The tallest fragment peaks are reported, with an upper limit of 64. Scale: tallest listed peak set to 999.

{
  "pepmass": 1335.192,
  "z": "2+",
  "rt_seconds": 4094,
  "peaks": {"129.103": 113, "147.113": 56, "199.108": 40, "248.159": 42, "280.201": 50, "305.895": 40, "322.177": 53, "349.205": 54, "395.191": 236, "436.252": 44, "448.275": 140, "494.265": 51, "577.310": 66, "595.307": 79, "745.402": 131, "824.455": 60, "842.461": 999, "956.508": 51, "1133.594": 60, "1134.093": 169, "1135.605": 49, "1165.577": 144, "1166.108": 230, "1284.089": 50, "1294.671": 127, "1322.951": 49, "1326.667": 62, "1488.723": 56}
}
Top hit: EPLPPIQQHIWNM[+15.9949]LNPPAEVTTK - fairly confident
Theoretical neutral mass: 2668.3683 Da
Explained intensity: 69%
Cleavages seen: 8 of 22
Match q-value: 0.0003
Protein: X-ray repair cross-complementing protein 5 (XRCC5, P13010)
Location: 503-525
Species: Homo sapiens
Annotated peaks: y1-H2O (129.10); y1 (147.11); a2 (199.11); y2 (248.16); b3-H2O (322.18); y3 (349.21); int PPAE (395.19); int PPIQ (436.25); y4 (448.28); y5 (577.31); int PPAEVT (595.31); y7 (745.40); y8-H2O (824.46); y8 (842.46); y9 (956.51); b10-H2O (1135.61); parent-NH3^2 (1326.67)

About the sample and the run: Taxon: Homo sapiens. Conditions of this sample: strain: HEK293T; material: nuclear extract pull-down; extract: mononucleosome pull-down, in-gel digest; bait: H2AK119ub1 mononucleosome and unmodified H2A mononucleosome mixed. The digest was prepared with trypsin. Setup: Q Exactive, HCD.